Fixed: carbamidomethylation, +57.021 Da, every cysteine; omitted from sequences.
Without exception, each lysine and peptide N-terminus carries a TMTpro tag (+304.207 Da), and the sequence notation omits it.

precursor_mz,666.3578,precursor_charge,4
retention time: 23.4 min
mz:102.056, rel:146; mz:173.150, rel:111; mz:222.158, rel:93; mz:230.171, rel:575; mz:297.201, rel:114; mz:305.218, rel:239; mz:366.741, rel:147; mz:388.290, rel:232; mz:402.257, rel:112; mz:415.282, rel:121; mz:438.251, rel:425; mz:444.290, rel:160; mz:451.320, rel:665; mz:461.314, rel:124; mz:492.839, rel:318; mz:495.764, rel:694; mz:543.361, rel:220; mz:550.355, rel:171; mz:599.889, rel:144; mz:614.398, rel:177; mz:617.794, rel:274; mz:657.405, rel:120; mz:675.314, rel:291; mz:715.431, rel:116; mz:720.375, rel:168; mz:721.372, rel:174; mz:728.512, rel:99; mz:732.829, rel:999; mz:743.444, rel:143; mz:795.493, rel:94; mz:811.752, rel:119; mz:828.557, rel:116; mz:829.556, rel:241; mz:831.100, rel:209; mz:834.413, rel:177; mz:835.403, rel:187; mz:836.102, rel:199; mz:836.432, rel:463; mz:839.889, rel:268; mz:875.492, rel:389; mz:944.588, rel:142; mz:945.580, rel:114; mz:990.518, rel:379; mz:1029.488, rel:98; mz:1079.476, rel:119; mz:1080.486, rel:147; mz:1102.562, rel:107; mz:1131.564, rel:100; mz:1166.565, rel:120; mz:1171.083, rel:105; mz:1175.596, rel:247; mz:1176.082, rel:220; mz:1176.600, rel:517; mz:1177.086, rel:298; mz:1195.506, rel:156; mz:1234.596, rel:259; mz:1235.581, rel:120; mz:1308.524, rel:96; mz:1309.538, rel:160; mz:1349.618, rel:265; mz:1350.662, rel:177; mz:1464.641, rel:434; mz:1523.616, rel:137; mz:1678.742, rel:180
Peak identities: {"451.320": "y1", "492.839": "y3++", "550.355": "y4++", "599.889": "y5++", "657.405": "y6++", "461.314": "b1", "875.492": "b5", "438.251": "b5++", "990.518": "b6", "495.764": "b6++", "1234.596": "b8", "617.794": "b8++", "1349.618": "b9", "675.314": "b9++", "1464.641": "b10", "732.829": "b10++", "1678.742": "b12", "543.361": "b2-NH3", "614.398": "b3-NH3", "743.444": "b4-NH3", "102.056": "immonium E", "305.218": "intact tag"}
Leading candidate: RVAEDDEDDDVDTKK
Estimated probability: 0.99
Other possibilities: -
Modified residues: only the fixed ones; Monoisotopic mass: 2661.3915 Da; Mass error: +4.0 ppm; Explained intensity: 49%; Cleavages seen: 9 of 14; Observed mass: 2661.402 Da; Residues whose order the peaks leave open: V2-D5, E7-D8, T13-K14

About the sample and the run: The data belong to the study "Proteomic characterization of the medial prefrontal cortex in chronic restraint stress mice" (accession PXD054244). The biological material was derived from Mus musculus. Recorded for this sample: material: medial prefrontal cortex. Enzyme: trypsin. MS instrument: Orbitrap Fusion Lumos.